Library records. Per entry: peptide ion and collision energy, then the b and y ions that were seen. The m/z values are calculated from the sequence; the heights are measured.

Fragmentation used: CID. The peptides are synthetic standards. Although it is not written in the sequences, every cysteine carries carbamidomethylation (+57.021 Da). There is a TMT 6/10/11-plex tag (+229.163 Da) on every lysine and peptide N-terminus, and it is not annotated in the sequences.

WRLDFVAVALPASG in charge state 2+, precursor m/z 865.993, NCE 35
331.161 : 10 y4,
416.250 : 3 b1,
444.245 : 4 y5,
515.282 : 2 y6,
559.321 : 11 b7 2+,
572.351 : 2 b2,
608.856 : 25 b8 2+,
614.351 : 2 y7,
644.374 : 100 b9 2+,
658.372 : 6 y13 2+,
685.388 : 4 y8,
700.916 : 71 b10 2+,
749.443 : 10 b11 2+,
784.456 : 23 y9,
800.462 : 16 b4,
828.477 : 62 b13 2+,
931.525 : 2 y10,
947.530 : 3 b5,
1046.599 : 3 b6,
1117.636 : 7 b7,
1159.636 : 2 y12,
1216.704 : 13 b8,
1287.741 : 12 b9,
1315.737 : 4 y13,
1400.825 : 49 b10

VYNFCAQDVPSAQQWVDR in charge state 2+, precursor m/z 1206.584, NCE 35
389.214 : 1 y3,
492.302 : 11 b2,
575.294 : 6 y4,
606.345 : 18 b3,
703.352 : 5 y5,
753.413 : 18 b4,
831.411 : 5 y6,
902.448 : 5 y7,
913.444 : 19 b5,
984.481 : 16 b6,
989.480 : 7 y8,
1042.468 : 1 y17 2+,
1086.533 : 100 y9,
1112.540 : 15 b7,
1185.601 : 91 y10,
1227.567 : 89 b8,
1300.628 : 15 y11,
1326.635 : 44 b9,
1423.688 : 1 b10,
1428.687 : 5 y12,
1499.724 : 6 y13,
1510.720 : 2 b11,
1581.757 : 1 b12,
1659.754 : 5 y14,
1806.823 : 2 y15,
1920.866 : 2 y16

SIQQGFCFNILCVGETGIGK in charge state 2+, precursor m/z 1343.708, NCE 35
376.276 : 2 y1,
430.286 : 5 b2,
433.297 : 17 y2,
546.381 : 4 y3,
558.345 : 16 b3,
603.403 : 18 y4,
686.403 : 21 b4,
688.394 : 1 y11 2+,
704.450 : 27 y5,
743.425 : 11 b5,
745.416 : 1 y12 2+,
833.493 : 7 y6,
890.493 : 95 b6,
972.500 : 5 y15 2+,
989.583 : 31 y8,
1001.010 : 3 y16 2+,
1050.524 : 23 b7,
1129.069 : 2 y18 2+,
1149.614 : 61 y9,
1185.611 : 3 y19 2+,
1197.592 : 52 b8,
1262.698 : 61 y10,
1311.635 : 100 b9,
1375.782 : 17 y11,
1424.719 : 41 b10,
1489.825 : 25 y12,
1537.803 : 46 b11,
1636.893 : 14 y13,
1697.834 : 20 b12,
1796.902 : 40 b13,
1853.924 : 4 b14,
1943.992 : 5 y15,
1982.967 : 15 b15

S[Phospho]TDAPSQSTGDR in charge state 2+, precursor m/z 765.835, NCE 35
347.167 : 2 y3,
397.169 : 4 b1,
448.215 : 2 y4,
498.216 : 2 b2,
517.231 : 1 y10 2+,
535.247 : 7 y5,
613.243 : 57 b3,
663.306 : 12 y6,
684.280 : 30 b4,
750.338 : 4 y7,
847.390 : 35 y8,
868.365 : 1 b6,
918.428 : 100 y9,
996.424 : 2 b7,
1033.454 : 5 y10,
1134.502 : 11 y11,
1241.525 : 2 b10,
1356.552 : 8 b11

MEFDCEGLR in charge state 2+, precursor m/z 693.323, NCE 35
288.203 : 2 y2,
317.652 : 2 y5 2+,
345.224 : 19 y3,
361.211 : 7 b1,
448.700 : 1 y7 2+,
474.267 : 2 y4,
490.253 : 16 b2,
513.221 : 1 y8 2+,
634.298 : 82 y5,
637.322 : 9 b3,
749.325 : 5 y6,
752.349 : 100 b4,
896.393 : 19 y7,
912.379 : 7 b5,
1025.436 : 15 y8,
1041.422 : 28 b6,
1098.443 : 18 b7,
1211.527 : 20 b8

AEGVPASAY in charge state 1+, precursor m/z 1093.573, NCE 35
430.250 : 18 b2,
487.271 : 37 b3,
508.240 : 7 y5,
586.340 : 100 b4,
683.393 : 4 b5,
754.430 : 16 b6,
841.462 : 20 b7,
912.499 : 30 b8

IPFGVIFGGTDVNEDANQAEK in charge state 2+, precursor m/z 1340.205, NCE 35
376.276 : 5 y1,
440.307 : 1 b2,
505.318 : 11 y2,
576.355 : 18 y3,
587.375 : 8 b3,
644.397 : 22 b4,
673.841 : 2 y10 2+,
704.414 : 10 y4,
731.355 : 1 y11 2+,
743.465 : 47 b5,
818.457 : 18 y5,
838.900 : 1 y14 2+,
856.549 : 49 b6,
889.494 : 100 y6,
912.434 : 2 y15 2+,
968.976 : 2 y16 2+,
1003.618 : 36 b7,
1004.521 : 51 y7,
1018.510 : 1 y17 2+,
1047.021 : 2 y18 2+,
1060.639 : 16 b8,
1117.661 : 13 b9,
1120.555 : 1 y19 2+,
1133.564 : 20 y8,
1169.082 : 90 y20 2+,
1218.708 : 9 b10,
1247.607 : 49 y9,
1346.675 : 51 y10,
1432.804 : 17 b12,
1461.702 : 26 y11,
1546.847 : 9 b13,
1562.750 : 17 y12,
1619.771 : 29 y13,
1675.889 : 11 b14,
1676.792 : 82 y14,
1790.916 : 38 b15,
1823.861 : 65 y15,
1861.953 : 5 b16,
1936.945 : 32 y16,
1975.996 : 4 b17

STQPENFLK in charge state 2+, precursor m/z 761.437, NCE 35
317.202 : 7 b1,
375.739 : 1 y4 2+,
376.276 : 20 y1,
418.250 : 10 b2,
488.787 : 2 y6 2+,
489.360 : 12 y2,
546.308 : 58 b3,
636.428 : 12 y3,
750.471 : 16 y4,
772.404 : 11 b5,
879.514 : 4 y5,
886.447 : 9 b6,
976.567 : 100 y6,
1033.515 : 14 b7,
1104.625 : 6 y7,
1146.599 : 17 b8,
1205.673 : 12 y8